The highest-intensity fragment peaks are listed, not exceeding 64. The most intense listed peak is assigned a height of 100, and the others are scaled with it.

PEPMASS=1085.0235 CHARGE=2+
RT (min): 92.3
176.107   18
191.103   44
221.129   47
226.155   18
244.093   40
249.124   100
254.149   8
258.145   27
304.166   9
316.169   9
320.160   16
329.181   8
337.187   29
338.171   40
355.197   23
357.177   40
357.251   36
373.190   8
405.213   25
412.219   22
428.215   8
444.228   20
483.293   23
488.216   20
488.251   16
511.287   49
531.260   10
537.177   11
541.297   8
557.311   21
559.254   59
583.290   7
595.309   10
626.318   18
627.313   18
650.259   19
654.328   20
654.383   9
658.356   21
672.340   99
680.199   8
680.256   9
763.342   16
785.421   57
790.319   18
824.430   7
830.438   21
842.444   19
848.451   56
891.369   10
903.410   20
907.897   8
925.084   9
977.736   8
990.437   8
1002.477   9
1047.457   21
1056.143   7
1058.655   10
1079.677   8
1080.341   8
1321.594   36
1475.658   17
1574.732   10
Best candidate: DAGLMALLGC(+57.02)GFDPGVTGVFTA
Conf.: very strong
Alternatives: nothing close
Formula: C96H149N23O30S2 | Calculated mass: 2168.0282 Da | Error: +2.0 ppm | Intensity explained: 69% | Bonds covered: 13 of 21 | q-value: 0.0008 | Protein match: Carboxyaminopropylagmatine dehydrogenase (slr0049, Q55131) | Residues the ladder does not order: D1-G3, G11-D13, P14-G15, T17-V19, T21-A22
Ions assigned: 191.103 -> y2 | 338.171 -> y3 | 595.309 -> y6 | 848.451 -> y9 | 244.093 -> b3 | 357.177 -> b4 | 488.216 -> b5 | 559.254 -> b6 | 672.340 -> b7 | 785.421 -> b8 | 842.444 -> b9 | 1002.477 -> b10 | 1321.594 -> b13 | 1475.658 -> b15 | 1574.732 -> b16 | 320.160 -> y3-H2O | 830.438 -> y9-H2O | 654.328 -> b7-H2O | 824.430 -> b9-H2O | 329.181 -> a4 | 531.260 -> a6 | 221.129 -> FT-CO internal | 249.124 -> FT internal | 254.149 -> PGV internal | 258.145 -> GVT internal | 304.166 -> GVF internal | 316.169 -> LMA internal | 355.197 -> PGVT internal | 373.190 -> AGLM internal | 405.213 -> TGVF internal | 412.219 -> PGVTG internal | 444.228 -> LLGC(+57.02) internal | 511.287 -> PGVTGV internal

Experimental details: Sample: Synechocystis sp. PCC 6803 substr. GT-I. The sample: strain: PCC 6803 substrain GT-I; material: cells; medium: BG-11; setting: turbidostat photobioreactor, artificial day-night light regime, 7% CO2. Digestion was done with trypsin. Run on Q Exactive HF, fragmented with HCD.